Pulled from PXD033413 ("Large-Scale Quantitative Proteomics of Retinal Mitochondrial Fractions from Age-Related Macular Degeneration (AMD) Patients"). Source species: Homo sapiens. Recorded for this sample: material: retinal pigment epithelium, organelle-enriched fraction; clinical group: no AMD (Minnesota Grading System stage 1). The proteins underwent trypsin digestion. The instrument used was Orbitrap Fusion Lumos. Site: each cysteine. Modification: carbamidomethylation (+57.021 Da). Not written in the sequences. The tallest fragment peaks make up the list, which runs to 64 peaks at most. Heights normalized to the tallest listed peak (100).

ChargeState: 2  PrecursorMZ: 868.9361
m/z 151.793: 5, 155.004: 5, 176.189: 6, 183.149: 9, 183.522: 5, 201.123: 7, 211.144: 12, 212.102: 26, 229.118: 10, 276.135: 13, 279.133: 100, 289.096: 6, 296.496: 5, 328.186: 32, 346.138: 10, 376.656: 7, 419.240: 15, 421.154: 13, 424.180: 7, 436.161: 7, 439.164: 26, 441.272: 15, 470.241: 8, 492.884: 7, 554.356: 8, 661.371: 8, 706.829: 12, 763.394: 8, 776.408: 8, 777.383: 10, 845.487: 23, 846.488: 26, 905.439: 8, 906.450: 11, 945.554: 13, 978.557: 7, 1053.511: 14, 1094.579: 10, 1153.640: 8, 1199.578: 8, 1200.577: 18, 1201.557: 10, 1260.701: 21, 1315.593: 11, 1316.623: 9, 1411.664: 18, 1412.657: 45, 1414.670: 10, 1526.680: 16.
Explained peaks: 279.133 -> y2, 439.164 -> y3, 229.118 -> b2, 328.186 -> b3, 441.272 -> b4, 554.356 -> b5, 421.154 -> y3-H2O, 201.123 -> a2, 436.161 -> FQC internal
Peptide candidates:
- LDVLINNAGIFQCPY (fairly confident)
Chemical formula: C79H121N19O23S
Calculated mass: 1735.8603 Da
Error: -1.6 ppm
Intensity explained: 31%
Bonds covered: 6 of 14
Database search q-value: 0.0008
Taxon: Homo sapiens
Precursor neutral mass: 1735.858 Da
Termini: one end was not made by the enzyme